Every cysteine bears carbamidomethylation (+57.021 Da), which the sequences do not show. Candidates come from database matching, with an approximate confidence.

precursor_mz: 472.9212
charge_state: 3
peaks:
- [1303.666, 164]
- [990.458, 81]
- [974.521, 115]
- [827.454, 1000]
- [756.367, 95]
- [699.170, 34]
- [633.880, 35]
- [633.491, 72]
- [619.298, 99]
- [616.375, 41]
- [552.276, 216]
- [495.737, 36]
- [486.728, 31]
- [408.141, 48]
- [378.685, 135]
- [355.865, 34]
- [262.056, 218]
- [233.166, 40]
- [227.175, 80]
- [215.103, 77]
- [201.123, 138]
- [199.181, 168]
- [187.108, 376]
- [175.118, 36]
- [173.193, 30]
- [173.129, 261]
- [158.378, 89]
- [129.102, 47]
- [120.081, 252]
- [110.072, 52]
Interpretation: LSIISFHSLEDR
Match confidence: 0.99
Theoretical neutral mass: 1415.7409 Da; Precursor error: +0.6 ppm; Protein: Ribosomal RNA small subunit methyltransferase H (rsmH, P60391); Residues: 236-247; Species: Escherichia coli; Neutral mass: 1415.742 Da; Order not shown by the fragments: S5-F6, S8-D11
Fragment annotation:
imm. H: 110.072
imm. F: 120.081
a2: 173.129
y1: 175.118
b2: 201.123
y6^2+: 378.685
y8-H2O^2+: 486.728
y8^2+: 495.737
y9^2+: 552.276
y5: 619.298
y6: 756.367
y8: 990.458
y11: 1303.666

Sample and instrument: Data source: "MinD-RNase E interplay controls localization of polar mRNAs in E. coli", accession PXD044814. Organism: Escherichia coli. Sample details: strain: chi1488 (minicell-producing); material: minicells (cell poles); extract: anti-GFP pull-down of MS2-GFP-bound RNA, on-bead tryptic digest. The sample was digested using trypsin. Data were collected on Q Exactive Plus. Multiply charged fragments may be listed at their singly charged m/z, since the data were charge-deconvoluted.